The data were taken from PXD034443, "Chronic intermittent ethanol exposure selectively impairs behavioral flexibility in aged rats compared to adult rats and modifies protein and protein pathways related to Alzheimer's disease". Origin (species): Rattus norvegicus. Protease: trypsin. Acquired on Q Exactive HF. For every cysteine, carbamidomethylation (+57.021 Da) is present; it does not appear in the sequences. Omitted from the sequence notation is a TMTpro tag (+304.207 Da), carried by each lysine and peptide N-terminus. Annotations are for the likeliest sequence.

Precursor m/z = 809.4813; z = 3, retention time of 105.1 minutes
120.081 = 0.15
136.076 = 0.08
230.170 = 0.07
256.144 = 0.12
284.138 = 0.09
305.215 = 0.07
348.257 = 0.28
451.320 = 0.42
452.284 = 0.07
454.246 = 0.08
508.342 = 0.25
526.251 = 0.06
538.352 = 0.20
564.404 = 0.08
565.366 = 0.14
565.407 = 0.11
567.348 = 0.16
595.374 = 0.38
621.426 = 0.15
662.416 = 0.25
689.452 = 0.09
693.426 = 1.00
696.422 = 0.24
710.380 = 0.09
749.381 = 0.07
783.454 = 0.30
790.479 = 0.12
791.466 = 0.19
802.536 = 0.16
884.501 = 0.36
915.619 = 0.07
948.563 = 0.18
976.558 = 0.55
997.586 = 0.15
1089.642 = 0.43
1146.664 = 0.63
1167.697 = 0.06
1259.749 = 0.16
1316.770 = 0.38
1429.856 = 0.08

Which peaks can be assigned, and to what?
y1 +K at 451.32, y2 +S at 538.35, y3 +G at 595.37, y4 +T at 696.42, y5 +S at 783.45, y6 +T at 884.50, y7 +L at 997.59, y9 +GL at 1167.70, b1 +F at 452.28, b2 +L at 565.37, b3 +Q at 693.43, b4 +P at 790.48, b5 +W at 976.56, b6 +L at 1089.64, b7 +G at 1146.66, b8 +L at 1259.75, b9 +G at 1316.77, b10 +L at 1429.86, a5 at 948.56, internal PW-CO at 256.14, internal PW at 284.14, internal PWLG at 454.25, imm. F at 120.08, intact tag at 305.22

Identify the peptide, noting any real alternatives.
FLQPWLGLGLLTSTGSK 99%

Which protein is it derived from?
Cytochrome P450 4V2 (Cyp4v2, A2RRT9), residues 126 to 142.

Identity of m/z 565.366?
m/z 565.366, ion b2, the first 2 residues (FL), charge 1+.